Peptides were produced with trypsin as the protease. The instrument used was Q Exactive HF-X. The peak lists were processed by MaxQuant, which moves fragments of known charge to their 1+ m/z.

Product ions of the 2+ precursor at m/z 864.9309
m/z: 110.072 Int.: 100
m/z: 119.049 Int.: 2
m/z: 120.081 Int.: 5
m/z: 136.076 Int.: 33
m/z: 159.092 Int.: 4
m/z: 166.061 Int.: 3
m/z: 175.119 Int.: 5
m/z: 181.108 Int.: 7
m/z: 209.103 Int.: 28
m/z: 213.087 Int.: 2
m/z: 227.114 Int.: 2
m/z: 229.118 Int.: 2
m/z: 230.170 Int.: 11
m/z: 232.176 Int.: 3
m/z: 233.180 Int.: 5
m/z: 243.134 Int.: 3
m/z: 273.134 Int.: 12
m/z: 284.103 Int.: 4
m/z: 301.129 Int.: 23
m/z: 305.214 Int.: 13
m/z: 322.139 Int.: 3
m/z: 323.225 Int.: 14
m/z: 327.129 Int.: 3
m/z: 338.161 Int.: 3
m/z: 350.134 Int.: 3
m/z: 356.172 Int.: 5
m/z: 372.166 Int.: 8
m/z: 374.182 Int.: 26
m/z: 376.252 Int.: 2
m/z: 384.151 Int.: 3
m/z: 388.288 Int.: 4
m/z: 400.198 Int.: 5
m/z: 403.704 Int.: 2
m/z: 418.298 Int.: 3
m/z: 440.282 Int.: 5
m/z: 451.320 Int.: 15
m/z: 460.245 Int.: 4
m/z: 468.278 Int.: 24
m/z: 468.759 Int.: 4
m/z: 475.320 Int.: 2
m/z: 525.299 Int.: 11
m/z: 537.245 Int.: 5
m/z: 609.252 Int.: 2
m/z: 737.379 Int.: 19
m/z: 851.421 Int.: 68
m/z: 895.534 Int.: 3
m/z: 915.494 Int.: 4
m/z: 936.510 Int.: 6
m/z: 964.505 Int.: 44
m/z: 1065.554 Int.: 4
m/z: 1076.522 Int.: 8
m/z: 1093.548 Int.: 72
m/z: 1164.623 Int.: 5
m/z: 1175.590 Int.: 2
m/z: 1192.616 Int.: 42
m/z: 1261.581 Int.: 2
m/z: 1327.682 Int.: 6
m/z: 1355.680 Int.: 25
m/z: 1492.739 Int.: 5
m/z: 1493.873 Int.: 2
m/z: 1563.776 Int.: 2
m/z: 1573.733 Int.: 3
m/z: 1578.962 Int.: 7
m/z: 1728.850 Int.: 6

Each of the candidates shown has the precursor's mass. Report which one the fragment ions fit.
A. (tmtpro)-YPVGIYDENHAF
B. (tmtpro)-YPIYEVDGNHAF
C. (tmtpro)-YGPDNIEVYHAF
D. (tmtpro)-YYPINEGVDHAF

C

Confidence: 0.99
Peak identities:
| m/z | ion |
|---|---|
| 374.18 | y3 |
| 537.25 | y4 |
| 1261.58 | y11 |
| 468.28 | b1 |
| 525.30 | b2 |
| 737.38 | b4 |
| 851.42 | b5 |
| 964.51 | b6 |
| 1093.55 | b7 |
| 1192.62 | b8 |
| 1355.68 | b9 |
| 1492.74 | b10 |
| 1563.78 | b11 |
| 356.17 | y3-H2O |
| 1076.52 | b7-NH3 |
| 1175.59 | b8-NH3 |
| 440.28 | a1 |
| 936.51 | a6 |
| 1065.55 | a7 |
| 1164.62 | a8 |
| 1327.68 | a9 |
| 1728.85 | precursor |
| 181.11 | internal HA-CO |
| 209.10 | internal HA |
| 213.09 | internal PD |
| 229.12 | internal EV |
| 243.13 | internal IE |
| 273.13 | internal YH-CO |
| 301.13 | internal YH |
| 327.13 | internal PDN |
| 372.17 | internal YHA |
| 384.15 | internal GPDN |
| 400.20 | internal VYH |
| 110.07 | imm H |
| 120.08 | imm F |
| 136.08 | imm Y |
| 305.21 | cleaved tag |